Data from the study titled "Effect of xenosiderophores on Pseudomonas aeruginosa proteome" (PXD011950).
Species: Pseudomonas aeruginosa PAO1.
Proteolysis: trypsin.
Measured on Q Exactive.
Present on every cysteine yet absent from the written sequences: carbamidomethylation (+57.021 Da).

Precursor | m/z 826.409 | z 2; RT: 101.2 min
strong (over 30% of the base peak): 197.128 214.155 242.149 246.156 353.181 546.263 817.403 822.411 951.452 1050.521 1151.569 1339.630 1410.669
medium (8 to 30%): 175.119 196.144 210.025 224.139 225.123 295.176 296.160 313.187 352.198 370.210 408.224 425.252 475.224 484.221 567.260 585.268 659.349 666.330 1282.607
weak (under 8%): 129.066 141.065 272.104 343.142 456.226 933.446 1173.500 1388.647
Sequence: QLAGMTVEYIANDAR
Chance of being right: 99%
Modifications: none; Share of listed intensity explained: 86%; Bonds covered: 12 of 14; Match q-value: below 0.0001; Source protein: PvdL (pvdL, Q9I157)
Fragment matches:
mz,ion
175.119,y1
246.156,y2
475.224,y4
546.263,y5
659.349,y6
822.411,y7
951.452,y8
1050.521,y9
1151.569,y10
1282.607,y11
1339.630,y12
1410.669,y13
242.149,b2
313.187,b3
370.210,b4
933.446,y8-18
224.139,b2-18
225.123,b2-17
295.176,b3-18
296.160,b3-17
352.198,b4-18
353.181,b4-17
484.221,b5-17
585.268,b6-17
1388.647,b13-18
214.155,a2
817.403,parent-18(2+)
129.066,internal-AG